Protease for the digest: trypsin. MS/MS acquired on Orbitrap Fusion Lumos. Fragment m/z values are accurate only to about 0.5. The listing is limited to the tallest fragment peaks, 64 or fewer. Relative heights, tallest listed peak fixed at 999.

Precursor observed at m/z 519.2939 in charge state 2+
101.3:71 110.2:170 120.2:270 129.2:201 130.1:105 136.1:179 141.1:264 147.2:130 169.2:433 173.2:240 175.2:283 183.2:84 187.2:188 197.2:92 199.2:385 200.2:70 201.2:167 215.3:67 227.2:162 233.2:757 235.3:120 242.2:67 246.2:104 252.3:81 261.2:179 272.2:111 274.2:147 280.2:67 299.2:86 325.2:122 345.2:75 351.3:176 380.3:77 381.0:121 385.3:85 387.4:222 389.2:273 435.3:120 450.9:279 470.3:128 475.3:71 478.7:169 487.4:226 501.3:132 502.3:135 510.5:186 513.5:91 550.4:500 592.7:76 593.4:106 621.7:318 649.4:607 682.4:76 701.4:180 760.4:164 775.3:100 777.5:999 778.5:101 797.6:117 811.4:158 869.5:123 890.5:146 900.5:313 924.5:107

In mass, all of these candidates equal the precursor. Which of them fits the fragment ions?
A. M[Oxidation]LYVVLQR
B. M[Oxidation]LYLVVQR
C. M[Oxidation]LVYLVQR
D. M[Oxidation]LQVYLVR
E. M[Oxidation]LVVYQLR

Candidate D.

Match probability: 99%
What each peak is:
y1+	175.2
y2+	274.2
y3+	387.4
y4+	550.4
y5+	649.4
y5++	325.2
y6+	777.5
y7+	890.5
b2+	261.2
b3+	389.2
y6-NH3+	760.4
b4-H2O+	470.3
a1+	120.2
a2+	233.2
parent-H2O++	510.5
Imm-Y	136.1
y6+ 13C	778.5